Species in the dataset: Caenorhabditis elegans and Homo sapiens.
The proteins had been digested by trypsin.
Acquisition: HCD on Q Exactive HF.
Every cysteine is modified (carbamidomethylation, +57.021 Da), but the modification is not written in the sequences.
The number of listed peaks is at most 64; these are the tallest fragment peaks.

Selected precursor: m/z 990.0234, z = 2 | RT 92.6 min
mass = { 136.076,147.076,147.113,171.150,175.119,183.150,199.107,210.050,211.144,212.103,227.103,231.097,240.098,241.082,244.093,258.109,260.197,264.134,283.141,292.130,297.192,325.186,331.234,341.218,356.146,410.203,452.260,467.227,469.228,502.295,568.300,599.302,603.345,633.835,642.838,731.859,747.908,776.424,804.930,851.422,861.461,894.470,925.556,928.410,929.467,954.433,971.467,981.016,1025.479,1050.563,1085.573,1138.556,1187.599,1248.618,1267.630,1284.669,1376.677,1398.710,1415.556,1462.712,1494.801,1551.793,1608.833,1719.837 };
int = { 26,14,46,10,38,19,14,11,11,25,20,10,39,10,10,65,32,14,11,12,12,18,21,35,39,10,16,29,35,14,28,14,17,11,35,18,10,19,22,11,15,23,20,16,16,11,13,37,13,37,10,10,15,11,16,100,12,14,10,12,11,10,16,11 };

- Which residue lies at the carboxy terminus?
  Lysine (K)

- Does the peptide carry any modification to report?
  No reportable modification.

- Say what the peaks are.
  147.11 y1
260.20 y2
331.23 y3
502.30 y5
603.35 y6
894.47 y8
1050.56 y10
1187.60 y11
1284.67 y12
642.84 y12^2+
1494.80 y14
747.91 y14^2+
776.42 y15^2+
1608.83 y16
804.93 y16^2+
861.46 y17^2+
258.11 b2
929.47 b9
1085.57 b11
1248.62 b12
1376.68 b13
1719.84 b17
1267.63 y12-NH3
633.84 y12-H2O^2+
240.10 b2-H2O
241.08 b2-NH3
410.20 b4-H2O
467.23 b5-H2O
851.42 b17-H2O^2+
981.02 precursor-H2O^2+
183.15 int. PL-CO
211.14 int. PL
212.10 int. GGP
264.13 int. YQ-CO
292.13 int. YQ
325.19 int. LGGP
136.08 imm Y

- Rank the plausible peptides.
  EQLGGPLPHGVYQTGNALK, 99%

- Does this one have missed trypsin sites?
  Count: 0.

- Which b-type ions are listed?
  b2, b9, b11, b12, b13 and b17.

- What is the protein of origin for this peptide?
  Basement membrane proteoglycan (unc-52, Q06561, Caenorhabditis elegans), residues 1262 to 1280.